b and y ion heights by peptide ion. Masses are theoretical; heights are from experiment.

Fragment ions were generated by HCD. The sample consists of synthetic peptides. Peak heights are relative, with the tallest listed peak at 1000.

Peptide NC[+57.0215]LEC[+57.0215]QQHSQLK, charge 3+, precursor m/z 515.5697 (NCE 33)
147.1128|592 "y1"
260.1969|381 "y2"
275.0808|563 "b2"
306.6768|90 "y5 2+"
388.1649|91 "b3"
388.2554|49 "y3"
434.7354|98 "y7 2+"
475.2875|612 "y4"
514.7507|791 "y8 2+"
579.2720|1000 "y9 2+"
612.3464|562 "y5"
635.8141|579 "y10 2+"
715.8294|57 "y11 2+"
740.4050|320 "y6"
868.4636|203 "y7"
1028.4941|301 "y8"
1157.5367|162 "y9"

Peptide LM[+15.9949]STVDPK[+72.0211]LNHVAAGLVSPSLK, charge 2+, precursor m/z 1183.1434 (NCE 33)
147.1128|199 "y1"
260.1969|265 "y2"
261.1267|345 "b2"
347.2289|150 "y3"
348.1588|73 "b3"
444.2816|1000 "y4"
531.3137|756 "y5"
630.3821|102 "y6"
800.4876|266 "y8"
851.9962|963 "y16 2+"
871.5247|310 "y9"
942.5618|530 "y10"
1009.5677|106 "y19 2+"
1041.6302|225 "y11"
1053.0837|137 "y20 2+"
1178.6892|228 "y12"
1292.7321|434 "y13"
1405.8162|207 "y14"
1702.9850|473 "y16"
1818.0120|136 "y17"

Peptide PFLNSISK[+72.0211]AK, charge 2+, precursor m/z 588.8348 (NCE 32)
147.1128|164 "y1"
218.1499|215 "y2"
245.1284|1000 "b2"
358.2125|167 "b3"
410.2322|14 "y7 2+"
418.2660|113 "y3"
472.2554|64 "b4"
505.2980|222 "y4"
540.3084|33 "y9 2+"
618.3821|167 "y5"
672.3715|10 "b6"
705.4141|312 "y6"
759.4036|10 "b7"
819.4570|476 "y7"
932.5411|746 "y8"
959.5197|3 "b8"
1030.5568|5 "b9"
1079.6095|378 "y9"

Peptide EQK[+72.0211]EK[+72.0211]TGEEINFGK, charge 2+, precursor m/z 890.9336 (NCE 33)
147.1128|1000 "y1"
204.1343|519 "y2"
258.1085|332 "b2"
351.2027|470 "y3"
458.2245|316 "b3"
465.2456|997 "y4"
578.3297|403 "y5"
707.3723|221 "y6"
893.4363|745 "y8"
994.4840|930 "y9"
1194.6001|556 "y10"
1323.6427|302 "y11"
1523.7588|178 "y12"

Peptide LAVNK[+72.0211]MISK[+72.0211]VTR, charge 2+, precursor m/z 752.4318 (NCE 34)
175.1190|146 "y1"
185.1284|364 "b2"
276.1666|119 "y2"
284.1969|59 "b3"
375.2350|113 "y3"
398.2398|52 "b4"
553.8156|48 "y8 2+"
575.3511|128 "y4"
598.3559|80 "b5"
610.8370|31 "y9 2+"
660.3712|9 "y10 2+"
662.3832|596 "y5"
729.3964|28 "b6"
775.4672|675 "y6"
906.5077|1000 "y7"
1106.6238|399 "y8"
1220.6667|581 "y9"
1319.7351|177 "y10"
1390.7722|37 "y11"

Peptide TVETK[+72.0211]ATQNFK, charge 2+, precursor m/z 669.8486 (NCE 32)
147.1128|498 "y1"
201.1234|1000 "b2"
294.1812|130 "y2"
316.1685|5 "b5 2+"
330.1660|212 "b3"
408.2242|237 "y3"
431.2137|148 "b4"
454.7455|71 "y7 2+"
505.2693|112 "y8 2+"
536.2827|211 "y4"
569.7906|10 "y9 2+"
619.3248|35 "y10 2+"
631.3297|25 "b5"
637.3304|382 "y5"
702.3668|130 "b6"
708.3675|743 "y6"
908.4836|210 "y7"
931.4731|10 "b8"
1009.5313|318 "y8"
1045.5160|19 "b9"
1138.5739|406 "y9"
1237.6423|5 "y10"

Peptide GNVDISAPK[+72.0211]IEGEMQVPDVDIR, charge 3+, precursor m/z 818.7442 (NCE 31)
172.0717|229 "b2"
175.1190|389 "y1"
271.1401|91 "b3"
288.2030|505 "y2"
357.6927|94 "y6 2+"
386.1670|302 "b4"
403.2299|68 "y3"
407.2269|42 "y7 2+"
471.2562|39 "y8 2+"
499.2511|114 "b5"
502.2984|193 "y4"
586.2831|79 "b6"
601.2977|43 "y10 2+"
617.3253|24 "y5"
629.8085|18 "y11 2+"
657.3203|81 "b7"
714.3781|1000 "y6"
757.3638|8 "b14 2+"
813.4465|146 "y7"
821.3931|28 "b15 2+"
870.9273|10 "b16 2+"
899.4562|69 "y15 2+"
941.5051|66 "y8"
954.4891|28 "b9"
978.4908|17 "y17 2+"
1072.5455|52 "y9"
1092.5463|38 "y19 2+"
1201.5881|9 "y10"
1258.6096|112 "y11"
1382.6798|25 "b13"
1387.6522|62 "y12"
1500.7363|24 "y13"
1513.7203|4 "b14"
1797.9052|3 "y15"

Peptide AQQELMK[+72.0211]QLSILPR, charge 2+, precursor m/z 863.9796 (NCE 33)
175.1190|694 "y1"
200.1030|511 "b2"
272.1717|884 "y2"
328.1616|222 "b3"
385.2558|829 "y3"
451.2260|46 "b7 2+"
457.2041|244 "b4"
498.3398|188 "y4"
570.2882|110 "b5"
585.3719|671 "y5"
698.4559|460 "y6"
701.3287|74 "b6"
826.5145|737 "y7"
901.4448|115 "b7"
1026.6306|962 "y8"
1029.5033|39 "b8"
1157.6711|1000 "y9"
1229.6195|41 "b10"
1270.7551|751 "y10"
1399.7977|507 "y11"
1527.8563|314 "y12"

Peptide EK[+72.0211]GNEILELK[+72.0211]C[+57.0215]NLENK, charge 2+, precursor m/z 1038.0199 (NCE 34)
147.1128|720 "y1"
261.1557|1000 "y2"
330.1660|934 "b2"
390.1983|458 "y3"
501.2303|524 "b4"
503.2824|240 "y4"
617.3253|668 "y5"
630.2729|423 "b5"
743.3570|345 "b6"
856.4411|267 "b7"
985.4836|427 "b8"

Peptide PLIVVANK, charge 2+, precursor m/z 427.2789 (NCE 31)
147.1128|209 "y1"
211.1441|1000 "b2"
261.1557|302 "y2"
324.2282|214 "b3"
332.1928|341 "y3"
423.2966|122 "b4"
431.2613|414 "y4"
522.3650|59 "b5"
530.3297|514 "y5"
593.4021|38 "b6"
643.4138|918 "y6"
707.4450|3 "b7"
756.4978|431 "y7"

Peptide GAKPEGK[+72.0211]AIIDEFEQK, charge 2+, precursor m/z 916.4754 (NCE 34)
129.0659|160 "b2"
147.1128|737 "y1"
257.1608|605 "b3"
275.1714|694 "y2"
404.2140|227 "y3"
483.2562|279 "b5"
551.2824|401 "y4"
680.3250|593 "y5"
788.3987|564 "y13 2+"
795.3519|494 "y6"
811.4308|356 "b8"
908.4360|893 "y7"
924.5149|295 "b9"
1021.5201|382 "y8"
1092.5571|949 "y9"
1281.6685|256 "b12"
1292.6732|240 "y10"
1349.6947|711 "y11"
1478.7373|222 "y12"
1557.7795|396 "b14"
1575.7900|1000 "y13"

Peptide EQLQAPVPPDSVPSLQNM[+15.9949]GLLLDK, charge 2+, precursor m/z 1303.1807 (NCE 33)
147.1128|393 "y1"
258.1085|1000 "b2"
371.1925|655 "b3"
570.2882|521 "b5"
920.4797|309 "y17 2+"
1344.7191|756 "y12"
1839.9520|482 "y17"

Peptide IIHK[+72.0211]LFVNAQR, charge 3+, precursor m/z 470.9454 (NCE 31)
175.1190|597 "y1"
227.1754|168 "b2"
282.6788|15 "b4 2+"
303.1775|61 "y2"
339.2209|57 "b5 2+"
364.2343|69 "b3"
374.2146|333 "y3"
488.2576|1000 "y4"
519.3107|43 "b8 2+"
564.3504|293 "b4"
587.3260|404 "y5"
677.4344|278 "b5"
734.3944|58 "y6"
824.5029|179 "b6"
847.4785|8 "y7"
923.5713|26 "b7"

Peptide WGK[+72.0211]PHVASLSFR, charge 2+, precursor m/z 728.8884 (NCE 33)
175.1190|209 "y1"
244.1080|60 "b2"
322.1874|45 "y2"
444.2242|367 "b3"
458.7536|196 "y8 2+"
507.2800|232 "y9 2+"
607.3380|63 "y10 2+"
609.3355|59 "y5"
635.8488|44 "y11 2+"
678.3358|42 "b5"
680.3726|363 "y6"
777.4042|43 "b6"
779.4410|336 "y7"
916.4999|139 "y8"
1013.5527|1000 "y9"